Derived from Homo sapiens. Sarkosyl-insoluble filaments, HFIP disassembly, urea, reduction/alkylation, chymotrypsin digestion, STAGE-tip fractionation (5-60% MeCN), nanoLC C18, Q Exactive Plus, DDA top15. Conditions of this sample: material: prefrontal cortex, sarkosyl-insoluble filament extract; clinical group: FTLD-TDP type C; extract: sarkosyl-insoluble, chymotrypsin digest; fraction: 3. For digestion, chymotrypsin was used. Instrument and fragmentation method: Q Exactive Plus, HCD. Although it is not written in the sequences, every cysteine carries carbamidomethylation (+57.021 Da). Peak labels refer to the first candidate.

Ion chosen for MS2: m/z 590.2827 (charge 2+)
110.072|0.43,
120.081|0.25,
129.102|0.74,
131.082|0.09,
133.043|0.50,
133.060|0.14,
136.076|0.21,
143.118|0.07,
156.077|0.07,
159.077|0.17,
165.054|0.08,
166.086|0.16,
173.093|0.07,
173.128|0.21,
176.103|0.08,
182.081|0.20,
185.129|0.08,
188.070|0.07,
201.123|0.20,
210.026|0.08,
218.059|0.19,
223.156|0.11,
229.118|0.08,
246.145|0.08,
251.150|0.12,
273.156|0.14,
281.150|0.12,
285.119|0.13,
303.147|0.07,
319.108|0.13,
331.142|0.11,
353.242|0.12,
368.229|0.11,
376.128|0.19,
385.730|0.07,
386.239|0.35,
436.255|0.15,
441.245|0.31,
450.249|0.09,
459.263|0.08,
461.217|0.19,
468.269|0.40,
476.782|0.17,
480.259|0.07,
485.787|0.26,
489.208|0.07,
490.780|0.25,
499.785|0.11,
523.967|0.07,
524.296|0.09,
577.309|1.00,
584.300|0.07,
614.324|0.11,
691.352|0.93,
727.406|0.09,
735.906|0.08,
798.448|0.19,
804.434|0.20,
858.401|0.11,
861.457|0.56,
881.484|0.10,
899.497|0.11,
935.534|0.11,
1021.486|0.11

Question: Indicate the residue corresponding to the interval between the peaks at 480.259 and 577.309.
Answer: The residue matching the gap of 97.050 is proline (P), residue mass 97.053.

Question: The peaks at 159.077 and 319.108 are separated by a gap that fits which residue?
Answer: Peak-to-peak difference 160.031; matches cysteine (C) with carbamidomethylation, residue mass 160.031.

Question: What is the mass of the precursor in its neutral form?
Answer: Neutral mass = 2 × (m/z − 1.00728) = 1178.551 Da.

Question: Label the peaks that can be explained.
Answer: y1 +F 166.086, y4 +ARS 480.259, y5 +P 577.309, y6 +N 691.352, y7 +I 804.434, y8 +G 861.457, y9 +C 1021.486, b2 +TG 159.077, b3 +C 319.108, b4 +G 376.128, b5 +I 489.208, a2 131.082, a5 461.217, internal CGI 331.142, imm. F 120.081, imm. C(cam) 133.043

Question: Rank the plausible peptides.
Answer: TGCGINPARSF - 99%